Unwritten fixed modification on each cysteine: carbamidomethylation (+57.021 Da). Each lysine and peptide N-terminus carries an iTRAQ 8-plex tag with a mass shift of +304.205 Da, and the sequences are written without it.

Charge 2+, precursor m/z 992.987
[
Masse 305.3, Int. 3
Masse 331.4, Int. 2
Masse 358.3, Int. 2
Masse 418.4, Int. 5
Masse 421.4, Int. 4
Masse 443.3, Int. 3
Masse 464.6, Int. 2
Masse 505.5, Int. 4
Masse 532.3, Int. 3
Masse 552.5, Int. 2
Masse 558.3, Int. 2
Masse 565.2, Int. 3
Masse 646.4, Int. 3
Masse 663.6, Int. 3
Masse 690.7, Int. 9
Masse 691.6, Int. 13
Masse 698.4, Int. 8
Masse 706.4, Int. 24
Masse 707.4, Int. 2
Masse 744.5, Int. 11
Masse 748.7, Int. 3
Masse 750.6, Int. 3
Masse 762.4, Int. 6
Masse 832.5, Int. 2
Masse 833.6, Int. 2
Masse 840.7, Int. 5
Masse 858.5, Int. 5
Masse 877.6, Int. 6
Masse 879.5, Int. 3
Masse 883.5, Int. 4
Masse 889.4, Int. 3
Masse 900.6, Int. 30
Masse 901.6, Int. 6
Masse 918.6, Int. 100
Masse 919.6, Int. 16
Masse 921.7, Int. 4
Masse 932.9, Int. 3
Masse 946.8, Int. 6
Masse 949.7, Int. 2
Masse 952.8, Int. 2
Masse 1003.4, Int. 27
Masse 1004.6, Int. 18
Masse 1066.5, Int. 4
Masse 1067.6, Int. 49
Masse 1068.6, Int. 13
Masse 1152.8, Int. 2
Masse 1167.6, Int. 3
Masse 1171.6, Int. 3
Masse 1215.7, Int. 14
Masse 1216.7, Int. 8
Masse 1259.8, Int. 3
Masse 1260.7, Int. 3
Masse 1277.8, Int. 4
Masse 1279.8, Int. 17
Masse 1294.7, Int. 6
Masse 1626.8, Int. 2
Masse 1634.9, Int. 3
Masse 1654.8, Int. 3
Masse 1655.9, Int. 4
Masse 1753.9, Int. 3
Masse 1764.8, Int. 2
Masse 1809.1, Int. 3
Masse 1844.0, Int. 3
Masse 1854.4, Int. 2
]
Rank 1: LSADNM[Oxidation]DPDFVERR
Match confidence: almost certain
Also possible: -
Elemental formula: C76[13C]7H133N24[15N]O29S | Matched intensity: 57% | Cleavages seen: 6 of 13 | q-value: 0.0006
Matched peaks: 331.4 = y2, 706.4 = y5, 918.6 = y7, 1294.7 = y10, 418.4 = b1, 505.5 = b2, 691.6 = b4, 1067.6 = b7, 1279.8 = b9, 1654.8 = b12, 443.3 = y3-NH3, 900.6 = y7-H2O, 558.3 = b3-H2O, 663.6 = a4, 707.4 = y5 isotope, 919.6 = y7 isotope, 1068.6 = b7 isotope

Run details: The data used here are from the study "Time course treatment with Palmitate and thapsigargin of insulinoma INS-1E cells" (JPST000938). The material is from Rattus rattus. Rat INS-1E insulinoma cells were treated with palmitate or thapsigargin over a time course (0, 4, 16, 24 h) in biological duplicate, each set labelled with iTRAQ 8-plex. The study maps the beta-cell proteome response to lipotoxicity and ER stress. Protein cleavage by trypsin. Instrument used: LTQ Orbitrap Velos. Fragmentation used: CID. Expect fragment mass errors of up to 0.5 m/z.